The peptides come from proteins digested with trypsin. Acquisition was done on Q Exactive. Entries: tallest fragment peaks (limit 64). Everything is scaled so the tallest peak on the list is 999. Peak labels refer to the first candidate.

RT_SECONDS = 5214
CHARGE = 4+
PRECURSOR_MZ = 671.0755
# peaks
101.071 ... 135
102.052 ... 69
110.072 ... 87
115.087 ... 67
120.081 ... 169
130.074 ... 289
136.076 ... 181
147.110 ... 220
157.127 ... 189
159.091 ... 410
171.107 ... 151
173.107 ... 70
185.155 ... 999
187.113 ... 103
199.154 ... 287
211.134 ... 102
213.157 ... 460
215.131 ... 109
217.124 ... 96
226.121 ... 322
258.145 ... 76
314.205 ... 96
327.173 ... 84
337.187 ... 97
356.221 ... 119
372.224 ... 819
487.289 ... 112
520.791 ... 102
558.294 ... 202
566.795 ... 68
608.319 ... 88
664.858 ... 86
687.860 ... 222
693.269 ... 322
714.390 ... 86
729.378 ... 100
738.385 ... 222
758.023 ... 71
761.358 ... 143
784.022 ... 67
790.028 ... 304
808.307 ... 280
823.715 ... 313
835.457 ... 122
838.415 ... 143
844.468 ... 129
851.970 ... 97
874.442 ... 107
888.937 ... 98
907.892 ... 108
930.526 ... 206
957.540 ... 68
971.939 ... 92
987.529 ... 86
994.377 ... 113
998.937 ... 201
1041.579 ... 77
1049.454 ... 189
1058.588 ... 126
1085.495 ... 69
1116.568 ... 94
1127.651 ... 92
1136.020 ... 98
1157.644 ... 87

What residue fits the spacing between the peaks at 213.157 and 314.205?
The observed gap, 101.048, agrees with the residue mass of threonine (T), 101.048.

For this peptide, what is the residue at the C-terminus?
Lysine, symbol K.

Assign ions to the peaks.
{"Q immonium": 101.071, "H immonium": 110.072, "y1": 147.110, "W immonium": 159.091, "b2": 213.157, "y2-NH3": 258.145, "b3": 314.205, "y3": 372.224, "y6": 693.269, "b13-H2O++": 714.390, "y20+++": 790.028, "y7": 808.307, "y21+++": 823.715, "b15-H2O++": 835.457, "b15++": 844.468, "y15++": 907.892, "y16++": 971.939, "b9-NH3": 987.529, "y8": 994.377, "y18++": 1085.495, "y19++": 1136.020}

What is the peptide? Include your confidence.
1) VLTPTQVQHRPTSIEWDGC[+45.9877]DPQK, secure, 99%

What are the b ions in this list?
b2, b3 and b15.

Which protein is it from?
Phosphatidylethanolamine-binding protein 1 (PEBP1, A0A8V0ZTA5), residues 40 to 62.

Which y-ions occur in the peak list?
y1, y3, y6, y7, y8, y15, y16, y18, y19, y20 and y21.

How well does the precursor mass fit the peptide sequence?
Computed m/z 671.0757, giving -0.3 ppm error.